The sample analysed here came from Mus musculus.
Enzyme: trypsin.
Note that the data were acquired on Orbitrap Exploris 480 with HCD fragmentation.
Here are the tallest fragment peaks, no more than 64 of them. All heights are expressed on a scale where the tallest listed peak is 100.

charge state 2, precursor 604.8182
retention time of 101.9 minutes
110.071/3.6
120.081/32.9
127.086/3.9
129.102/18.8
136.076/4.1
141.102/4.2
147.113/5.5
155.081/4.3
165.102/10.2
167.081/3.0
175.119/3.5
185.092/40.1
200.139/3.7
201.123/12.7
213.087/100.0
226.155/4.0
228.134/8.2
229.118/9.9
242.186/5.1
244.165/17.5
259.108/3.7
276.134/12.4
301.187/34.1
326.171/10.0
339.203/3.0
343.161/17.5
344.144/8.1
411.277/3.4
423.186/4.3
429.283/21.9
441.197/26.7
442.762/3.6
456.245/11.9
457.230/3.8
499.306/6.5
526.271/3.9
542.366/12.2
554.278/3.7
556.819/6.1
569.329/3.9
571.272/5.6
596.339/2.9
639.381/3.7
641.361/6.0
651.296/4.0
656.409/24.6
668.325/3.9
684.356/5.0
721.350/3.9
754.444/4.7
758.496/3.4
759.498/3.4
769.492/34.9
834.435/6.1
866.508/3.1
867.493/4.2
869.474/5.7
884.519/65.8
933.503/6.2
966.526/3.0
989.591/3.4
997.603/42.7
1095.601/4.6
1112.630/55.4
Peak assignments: 147.113 y_1; 244.165 y_2; 721.350 y_6; 834.435 y_7; 933.503 y_8; 276.134 b_2; 129.102 y_1-H2O; 226.155 y_2-H2O; 259.108 b_2-NH3; 120.081 Imm-F
Best hit: FQVLDFTNPK, probable, 90%
Elemental formula: C57H85N13O16 | Calculated monoisotopic mass: 1207.6237 Da | Matched intensity: 14% | Source protein: Large ribosomal subunit protein uL1m (Mrpl1, Q99N96) | Location: 114-123 | Protein's organism: Mus musculus